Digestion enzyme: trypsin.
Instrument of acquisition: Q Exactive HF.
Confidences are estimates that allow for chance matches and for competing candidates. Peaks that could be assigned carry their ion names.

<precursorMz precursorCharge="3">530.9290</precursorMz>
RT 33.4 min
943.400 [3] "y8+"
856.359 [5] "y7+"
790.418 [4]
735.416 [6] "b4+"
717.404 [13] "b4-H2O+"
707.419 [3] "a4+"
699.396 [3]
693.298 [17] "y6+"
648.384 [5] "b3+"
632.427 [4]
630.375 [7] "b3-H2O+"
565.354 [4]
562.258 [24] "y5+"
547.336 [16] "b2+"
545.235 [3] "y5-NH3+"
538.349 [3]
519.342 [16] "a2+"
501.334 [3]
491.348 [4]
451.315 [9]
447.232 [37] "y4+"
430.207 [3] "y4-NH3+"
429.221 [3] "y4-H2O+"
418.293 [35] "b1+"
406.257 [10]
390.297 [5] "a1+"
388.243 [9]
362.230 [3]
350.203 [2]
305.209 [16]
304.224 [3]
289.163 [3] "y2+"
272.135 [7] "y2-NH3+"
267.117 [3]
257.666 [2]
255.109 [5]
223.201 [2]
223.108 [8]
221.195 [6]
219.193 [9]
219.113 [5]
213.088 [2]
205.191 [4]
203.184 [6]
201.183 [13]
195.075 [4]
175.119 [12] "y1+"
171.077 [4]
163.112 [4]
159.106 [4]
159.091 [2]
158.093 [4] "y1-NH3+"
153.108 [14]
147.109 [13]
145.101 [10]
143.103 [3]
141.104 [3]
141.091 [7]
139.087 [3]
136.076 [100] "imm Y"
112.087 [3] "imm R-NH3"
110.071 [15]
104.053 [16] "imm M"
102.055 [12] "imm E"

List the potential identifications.
[+304.2054]-IETSYMDGTNR
Confidence: high, 99%